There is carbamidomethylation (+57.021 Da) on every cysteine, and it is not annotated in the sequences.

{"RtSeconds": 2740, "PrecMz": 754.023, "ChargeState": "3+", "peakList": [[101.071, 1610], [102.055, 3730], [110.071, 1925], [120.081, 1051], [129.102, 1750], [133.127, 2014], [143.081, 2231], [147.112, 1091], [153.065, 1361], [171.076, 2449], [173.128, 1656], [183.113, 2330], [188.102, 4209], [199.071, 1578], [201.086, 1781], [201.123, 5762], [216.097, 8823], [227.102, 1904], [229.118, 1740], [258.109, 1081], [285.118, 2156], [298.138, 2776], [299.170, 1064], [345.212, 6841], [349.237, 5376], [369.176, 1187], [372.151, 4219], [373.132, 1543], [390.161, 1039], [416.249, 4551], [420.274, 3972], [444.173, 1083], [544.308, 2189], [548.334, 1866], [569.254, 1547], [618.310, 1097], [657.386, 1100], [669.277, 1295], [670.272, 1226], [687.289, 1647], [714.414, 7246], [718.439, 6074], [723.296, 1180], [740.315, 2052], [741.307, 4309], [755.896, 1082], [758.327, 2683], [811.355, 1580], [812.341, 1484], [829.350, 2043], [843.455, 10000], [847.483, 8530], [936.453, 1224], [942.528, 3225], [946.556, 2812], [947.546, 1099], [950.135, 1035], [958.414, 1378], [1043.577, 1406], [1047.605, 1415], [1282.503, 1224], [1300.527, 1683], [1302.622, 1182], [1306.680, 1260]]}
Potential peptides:
1. NTSSPEAAAEGDSTVEGLQAPTK | 0.99
PTMs: none
Molecular formula: C92H150N26O40
Bond coverage: 14 of 22
Species: Homo sapiens
Residues the ladder does not order: N1-T2, P5-A7, A9-E10, G11-S13, P21-T22
Matched peaks: {"147.112": "y(1)", "345.212": "y(3)", "416.249": "y(4)", "544.308": "y(5)", "657.386": "y(6)", "714.414": "y(7)", "843.455": "y(8)", "942.528": "y(9)", "1043.577": "y(10)", "216.097": "b(2)", "390.161": "b(4)", "687.289": "b(7)", "758.327": "b(8)", "958.414": "b(10)", "129.102": "y(1)-H2O", "199.071": "b(2)-NH3", "285.118": "b(3)-H2O", "372.151": "b(4)-H2O", "373.132": "b(4)-NH3", "669.277": "b(7)-H2O", "670.272": "b(7)-NH3", "740.315": "b(8)-H2O", "741.307": "b(8)-NH3", "811.355": "b(9)-H2O", "812.341": "b(9)-NH3", "1300.527": "b(14)-H2O", "188.102": "a(2)", "143.081": "internal-AA", "173.128": "internal-TV-CO", "183.113": "internal-TV-H2O", "201.086": "internal-EA", "201.123": "internal-TV", "227.102": "internal-PE", "229.118": "internal-VE", "258.109": "internal-AEG", "298.138": "internal-PEA", "299.170": "internal-GLQ", "369.176": "internal-PEAA", "569.254": "internal-PEAAAE", "101.071": "immonium Q", "102.055": "immonium E"}

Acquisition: Source organism: Homo sapiens. The sample: extract: whole proteome; method: triplex SILAC (light/medium/heavy), basic reversed-phase fractionation, Q Exactive; silac mix: light lenalidomide 1 uM, medium lenalidomide 10 uM, heavy DMSO; fraction: 08. The protease here was trypsin. The data were collected using HCD fragmentation.